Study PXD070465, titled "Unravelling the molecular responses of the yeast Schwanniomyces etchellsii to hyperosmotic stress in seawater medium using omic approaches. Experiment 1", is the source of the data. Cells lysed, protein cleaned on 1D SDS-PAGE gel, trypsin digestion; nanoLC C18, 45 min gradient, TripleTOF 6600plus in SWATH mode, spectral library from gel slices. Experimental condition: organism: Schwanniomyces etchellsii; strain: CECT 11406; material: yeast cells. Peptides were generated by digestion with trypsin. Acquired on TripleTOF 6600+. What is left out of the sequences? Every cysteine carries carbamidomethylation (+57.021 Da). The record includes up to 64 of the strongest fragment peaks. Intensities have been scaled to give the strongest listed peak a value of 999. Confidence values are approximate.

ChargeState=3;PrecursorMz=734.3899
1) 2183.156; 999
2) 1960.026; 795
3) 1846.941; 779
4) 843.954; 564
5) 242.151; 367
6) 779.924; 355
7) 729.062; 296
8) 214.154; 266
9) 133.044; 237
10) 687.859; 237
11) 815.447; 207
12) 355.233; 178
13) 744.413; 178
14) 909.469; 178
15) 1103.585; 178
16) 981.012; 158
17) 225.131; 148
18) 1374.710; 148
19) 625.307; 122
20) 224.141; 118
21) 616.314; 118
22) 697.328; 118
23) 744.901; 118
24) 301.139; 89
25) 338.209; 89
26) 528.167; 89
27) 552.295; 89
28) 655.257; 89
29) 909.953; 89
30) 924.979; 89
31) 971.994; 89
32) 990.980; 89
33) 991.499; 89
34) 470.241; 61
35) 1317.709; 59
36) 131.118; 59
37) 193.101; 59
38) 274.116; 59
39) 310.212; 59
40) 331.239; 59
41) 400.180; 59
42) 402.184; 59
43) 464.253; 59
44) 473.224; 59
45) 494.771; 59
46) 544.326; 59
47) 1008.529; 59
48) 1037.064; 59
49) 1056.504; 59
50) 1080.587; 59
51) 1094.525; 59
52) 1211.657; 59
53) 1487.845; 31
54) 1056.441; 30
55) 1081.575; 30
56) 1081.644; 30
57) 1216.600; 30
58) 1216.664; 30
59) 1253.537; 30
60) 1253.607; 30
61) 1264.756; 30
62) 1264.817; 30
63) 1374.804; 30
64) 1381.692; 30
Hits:
#1 QLLCGAAIGTIDADKERLEK | 0.99
Modified residues: only the fixed ones
Theoretical neutral mass: 2200.1522 Da
Precursor mass error: -2.0 ppm
Explained intensity: 61%
Cleavages seen: 12 of 19
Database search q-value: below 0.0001
Measured neutral mass: 2200.148 Da
Order taken from the database: A13-K20
Peak assignments:
1) 2183.156; 999 (none)
2) 1960.026; 795 (y18)
3) 1846.941; 779 (y17)
4) 843.954; 564 (y16^2+)
5) 242.151; 367 (b2)
6) 779.924; 355 (y14^2+)
7) 729.062; 296 (none)
8) 214.154; 266 (a2)
9) 133.044; 237 (immonium C(cam))
10) 687.859; 237 (y12^2+)
11) 815.447; 207 (y15^2+)
12) 355.233; 178 (b3)
13) 744.413; 178 (y13^2+)
14) 909.469; 178 (none)
15) 1103.585; 178 (y9)
16) 981.012; 158 (none)
17) 225.131; 148 (none)
18) 1374.710; 148 (y12)
19) 625.307; 122 (b6-18)
20) 224.141; 118 (b2-18)
21) 616.314; 118 (y17^3+)
22) 697.328; 118 (b7-17)
23) 744.901; 118 (none)
24) 301.139; 89 (none)
25) 338.209; 89 (b3-17)
26) 528.167; 89 (none)
27) 552.295; 89 (y9^2+)
28) 655.257; 89 (none)
29) 909.953; 89 (none)
30) 924.979; 89 (none)
31) 971.994; 89 (y18-17^2+)
32) 990.980; 89 (none)
33) 991.499; 89 (none)
34) 470.241; 61 (none)
35) 1317.709; 59 (y11)
36) 131.118; 59 (none)
37) 193.101; 59 (none)
38) 274.116; 59 (none)
39) 310.212; 59 (none)
40) 331.239; 59 (none)
41) 400.180; 59 (none)
42) 402.184; 59 (internal LCGA)
43) 464.253; 59 (none)
44) 473.224; 59 (none)
45) 494.771; 59 (y8^2+)
46) 544.326; 59 (none)
47) 1008.529; 59 (none)
48) 1037.064; 59 (y19^2+)
49) 1056.504; 59 (none)
50) 1080.587; 59 (b11-18)
51) 1094.525; 59 (none)
52) 1211.657; 59 (none)
53) 1487.845; 31 (none)
54) 1056.441; 30 (none)
55) 1081.575; 30 (b11-17)
56) 1081.644; 30 (none)
57) 1216.600; 30 (none)
58) 1216.664; 30 (y10)
59) 1253.537; 30 (none)
60) 1253.607; 30 (none)
61) 1264.756; 30 (none)
62) 1264.817; 30 (none)
63) 1374.804; 30 (none)
64) 1381.692; 30 (b14-18)